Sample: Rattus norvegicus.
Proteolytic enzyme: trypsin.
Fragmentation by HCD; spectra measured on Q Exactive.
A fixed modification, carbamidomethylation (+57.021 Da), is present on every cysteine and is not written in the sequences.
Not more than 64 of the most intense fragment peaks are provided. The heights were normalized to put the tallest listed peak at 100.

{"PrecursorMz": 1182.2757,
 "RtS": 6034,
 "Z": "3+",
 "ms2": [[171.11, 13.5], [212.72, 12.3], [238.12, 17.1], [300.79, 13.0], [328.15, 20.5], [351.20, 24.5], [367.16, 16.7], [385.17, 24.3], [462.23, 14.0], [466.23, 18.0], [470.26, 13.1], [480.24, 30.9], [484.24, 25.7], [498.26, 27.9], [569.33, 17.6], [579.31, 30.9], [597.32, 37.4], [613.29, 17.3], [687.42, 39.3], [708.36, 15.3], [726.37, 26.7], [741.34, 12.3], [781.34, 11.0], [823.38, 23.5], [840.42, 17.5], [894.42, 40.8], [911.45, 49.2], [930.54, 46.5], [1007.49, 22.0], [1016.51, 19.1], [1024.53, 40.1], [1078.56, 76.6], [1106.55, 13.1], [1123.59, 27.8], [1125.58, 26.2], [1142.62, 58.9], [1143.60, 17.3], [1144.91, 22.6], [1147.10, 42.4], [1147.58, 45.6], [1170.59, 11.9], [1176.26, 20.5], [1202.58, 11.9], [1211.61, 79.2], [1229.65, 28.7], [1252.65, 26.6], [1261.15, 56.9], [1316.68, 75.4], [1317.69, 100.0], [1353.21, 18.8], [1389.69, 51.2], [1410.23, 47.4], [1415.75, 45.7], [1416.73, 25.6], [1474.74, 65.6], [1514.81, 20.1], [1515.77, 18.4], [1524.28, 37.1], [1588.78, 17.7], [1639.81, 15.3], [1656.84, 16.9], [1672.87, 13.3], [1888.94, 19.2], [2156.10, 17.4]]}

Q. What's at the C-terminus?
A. K (lysine).

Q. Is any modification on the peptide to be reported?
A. No modification to report.

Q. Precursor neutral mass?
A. Taking the proton mass 1.00728 off the m/z and then multiplying by 3 gives 3543.805 Da.

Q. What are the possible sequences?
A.
#1 IGPTEVENALVEHPAVSESAVVSSPDKDRGEVVK | 99%

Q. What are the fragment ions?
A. y6 687.42 | y8 +KD 930.54 | y10 +PD 1142.62 | y11 +S 1229.65 | y12 +S 1316.68 | y13 +V 1415.75 | y14 +V 1514.81 | y16 +SA 1672.87 | y18 +SE 1888.94 | y21 +PAV 2156.10 | y21++ 1078.56 | y22++ +H 1147.10 | y23++ +E 1211.61 | y24++ +V 1261.15 | y25++ +L 1317.69 | y26++ +A 1353.21 | y27++ +N 1410.23 | y28++ +E 1474.74 | y29++ +V 1524.28 | y30++ +E 1588.78 | b2 +IG 171.11 | b5 +PTE 498.26 | b6 +V 597.32 | b7 +E 726.37 | b8 +N 840.42 | b9 +A 911.45 | b10 +L 1024.53 | b11 +V 1123.59 | b12 +E 1252.65 | b13 +H 1389.69 | b16 +PAV 1656.84 | y10-NH3 1125.58 | y29-NH3++ 1515.77 | b4-H2O 351.20 | b5-H2O 480.24 | b6-H2O 579.31 | b7-H2O 708.36 | b8-NH3 823.38 | b9-NH3 894.42 | b10-NH3 1007.49 | b16-NH3 1639.81 | b22-NH3++ 1106.55 | a5 470.26 | a6 569.33 | precursor-H2O+++ 1176.26 | PTE internal 328.15 | GPTE internal 385.17 | PAVSE internal 484.24

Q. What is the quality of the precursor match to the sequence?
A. Calculated m/z: 1182.2758; error: -0.1 ppm.

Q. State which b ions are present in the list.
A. b2, b5, b6, b7, b8, b9, b10, b11, b12, b13 and b16.